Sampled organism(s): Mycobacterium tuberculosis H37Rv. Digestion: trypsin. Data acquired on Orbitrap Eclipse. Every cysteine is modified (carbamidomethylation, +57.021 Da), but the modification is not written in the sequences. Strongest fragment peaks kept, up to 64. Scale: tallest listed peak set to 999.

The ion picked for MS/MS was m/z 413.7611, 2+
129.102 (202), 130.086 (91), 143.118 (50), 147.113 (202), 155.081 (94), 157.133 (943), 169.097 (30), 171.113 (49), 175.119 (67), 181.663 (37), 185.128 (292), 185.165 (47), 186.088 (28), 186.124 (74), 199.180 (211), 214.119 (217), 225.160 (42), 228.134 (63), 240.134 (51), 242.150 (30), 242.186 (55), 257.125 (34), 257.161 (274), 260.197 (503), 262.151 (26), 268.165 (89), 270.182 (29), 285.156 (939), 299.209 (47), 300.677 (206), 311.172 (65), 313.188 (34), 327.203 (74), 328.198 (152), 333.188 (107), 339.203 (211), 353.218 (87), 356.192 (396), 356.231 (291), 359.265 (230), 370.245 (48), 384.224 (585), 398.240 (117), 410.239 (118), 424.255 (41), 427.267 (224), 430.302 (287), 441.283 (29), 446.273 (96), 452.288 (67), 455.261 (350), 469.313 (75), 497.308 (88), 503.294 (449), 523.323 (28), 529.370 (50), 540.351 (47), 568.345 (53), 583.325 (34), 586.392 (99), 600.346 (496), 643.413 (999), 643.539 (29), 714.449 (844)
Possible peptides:
1) IIPGIASR (confidence 90%)
Mods: none
Molecular formula: C37H67N11O10
Calculated monoisotopic mass: 825.5072 Da
Bonds covered: 6 of 7
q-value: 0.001
Species: Mycobacterium tuberculosis
Measured neutral mass: 825.508 Da
Residues whose order the peaks leave open: none
Annotated peaks: {"175.119": "y1", "199.180": "a2", "262.151": "y2", "300.677": "y6^2+", "333.188": "y3", "446.273": "y4", "503.294": "y5", "583.325": "y6-17", "600.346": "y6"}
Another precursor seems to contribute: LAGGVAVIK, charge 2, m/z 414.27; its peaks: y1 147.113, b2 185.128, b3 242.150, y2 260.197, y3 359.265, b5 398.240, y4 430.302, y5 529.370, b7 568.345, y6 586.392, y7 643.413, y8 714.449